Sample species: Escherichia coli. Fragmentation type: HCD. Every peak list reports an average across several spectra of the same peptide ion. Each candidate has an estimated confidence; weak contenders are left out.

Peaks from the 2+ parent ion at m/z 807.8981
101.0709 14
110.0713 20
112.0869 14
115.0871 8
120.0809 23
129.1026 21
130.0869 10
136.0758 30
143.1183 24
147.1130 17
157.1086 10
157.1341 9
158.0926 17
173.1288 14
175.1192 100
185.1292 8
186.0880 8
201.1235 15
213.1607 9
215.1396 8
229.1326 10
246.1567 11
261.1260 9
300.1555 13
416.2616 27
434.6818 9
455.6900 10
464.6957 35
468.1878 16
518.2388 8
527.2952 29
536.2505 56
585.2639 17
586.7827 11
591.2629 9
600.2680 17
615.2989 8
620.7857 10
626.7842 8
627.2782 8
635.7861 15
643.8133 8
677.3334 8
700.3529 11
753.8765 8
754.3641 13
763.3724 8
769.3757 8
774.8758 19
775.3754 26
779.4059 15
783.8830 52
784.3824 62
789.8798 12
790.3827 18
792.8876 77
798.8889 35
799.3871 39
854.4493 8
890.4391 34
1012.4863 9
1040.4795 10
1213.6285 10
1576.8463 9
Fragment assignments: 175.1192 [y1+], 799.3871 [prec-NH3++], 464.6957 [y8-H2O++], 798.8889 [prec-H2O++], 136.0758 [immonium Y], 527.2952 [y5-H2O+], 416.2616 [y4+], 158.0926 [y1-NH3+], 779.4059 [y7+], 112.0869 [immonium R-NH3], 101.0709 [a1+], 300.1555 [internal EAV], 246.1567 [y2+], 700.3529 [y13++], 229.1326 [y2-NH3+], 157.1086 [y1-H2O+], 643.8133 [y12++], 615.2989 [y11++]
Matches:
1. QSLGGLIEAYEAVAR plus a potassium ion in place of a proton (+37.956 Da), site not determined, high
Protein: Phosphoribosylaminoimidazole-succinocarboxamide synthase (purC, P0A7D7) | Protein's organism: Escherichia coli